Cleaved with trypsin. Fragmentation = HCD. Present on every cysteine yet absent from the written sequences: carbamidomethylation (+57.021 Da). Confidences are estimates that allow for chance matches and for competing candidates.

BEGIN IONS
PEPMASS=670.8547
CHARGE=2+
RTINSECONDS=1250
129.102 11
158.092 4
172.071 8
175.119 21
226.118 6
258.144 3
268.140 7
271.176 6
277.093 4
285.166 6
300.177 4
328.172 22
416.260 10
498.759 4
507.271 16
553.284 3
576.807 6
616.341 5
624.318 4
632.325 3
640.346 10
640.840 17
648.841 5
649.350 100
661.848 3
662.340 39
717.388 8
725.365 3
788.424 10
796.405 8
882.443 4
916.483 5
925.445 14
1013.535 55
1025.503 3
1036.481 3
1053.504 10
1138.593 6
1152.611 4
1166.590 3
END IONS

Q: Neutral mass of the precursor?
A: With 1.00728 as the proton mass, (m/z − 1.00728) × 2 = 1339.695 Da.

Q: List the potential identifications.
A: (+43.01)-QRPQATAEQIR, 99%

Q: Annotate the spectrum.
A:
175.119: y1
416.260: y3
616.341: y5
717.388: y6
788.424: y7
916.483: y8
1013.535: y9
507.271: y9^2
172.071: b1
328.172: b2
553.284: b4
624.318: b5
725.365: b6
796.405: b7
925.445: b8
1053.504: b9
1166.590: b10
158.092: y1-NH3
271.176: y2-NH3
498.759: y9-NH3^2
1152.611: y10-NH3
576.807: y10-NH3^2
1036.481: b9-NH3
300.177: a2
1025.503: a9
1138.593: a10
661.848: p-H2O^2
662.340: p-NH3^2
226.118: internal-PQ

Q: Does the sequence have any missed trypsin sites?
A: Count: 0.